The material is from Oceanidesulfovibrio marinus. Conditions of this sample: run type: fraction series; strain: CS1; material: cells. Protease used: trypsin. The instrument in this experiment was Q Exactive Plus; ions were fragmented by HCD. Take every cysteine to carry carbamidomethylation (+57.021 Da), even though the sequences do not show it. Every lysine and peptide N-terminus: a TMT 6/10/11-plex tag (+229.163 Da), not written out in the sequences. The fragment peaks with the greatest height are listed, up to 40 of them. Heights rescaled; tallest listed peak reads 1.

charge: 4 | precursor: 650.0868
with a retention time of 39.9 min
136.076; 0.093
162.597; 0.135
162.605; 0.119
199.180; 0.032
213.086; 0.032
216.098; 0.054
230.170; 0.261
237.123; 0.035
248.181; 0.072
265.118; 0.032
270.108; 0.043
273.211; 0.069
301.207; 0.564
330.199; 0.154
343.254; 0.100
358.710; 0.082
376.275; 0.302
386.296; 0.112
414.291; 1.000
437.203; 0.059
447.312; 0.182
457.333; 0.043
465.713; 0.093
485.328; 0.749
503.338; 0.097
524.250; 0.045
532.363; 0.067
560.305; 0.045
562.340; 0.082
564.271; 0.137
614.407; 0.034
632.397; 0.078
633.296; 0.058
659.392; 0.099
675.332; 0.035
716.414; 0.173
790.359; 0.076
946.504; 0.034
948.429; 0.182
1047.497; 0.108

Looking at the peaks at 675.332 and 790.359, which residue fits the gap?
They sit 115.027 apart, and that matches aspartate (D) (residue mass 115.027).

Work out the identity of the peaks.
imm Y 136.076; whole tag 230.170; int GPD 270.108; a1 273.211; b1 301.207; y4(2+) 330.199; y5(2+) 358.710; y1 376.275; y2 447.312; b4 560.305; y3 562.340; y4 659.392; b5 675.332; y5 716.414; b6 790.359; y7 946.504; b8 948.429; b9 1047.497

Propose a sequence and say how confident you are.
AMGADDTGVIITYNTEGPDAK (0.99)

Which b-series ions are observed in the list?
b1, b4, b5, b6, b8 and b9.

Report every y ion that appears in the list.
y1, y2, y3, y4, y5 and y7.

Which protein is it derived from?
DUF3089 domain-containing protein (E8L03_10745, A0ABX6NFK3), residues 178 to 198 (not unique: other genes encoding it, 1).

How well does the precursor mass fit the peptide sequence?
The calculated m/z comes out at 650.0847, for an error of +3.3 ppm.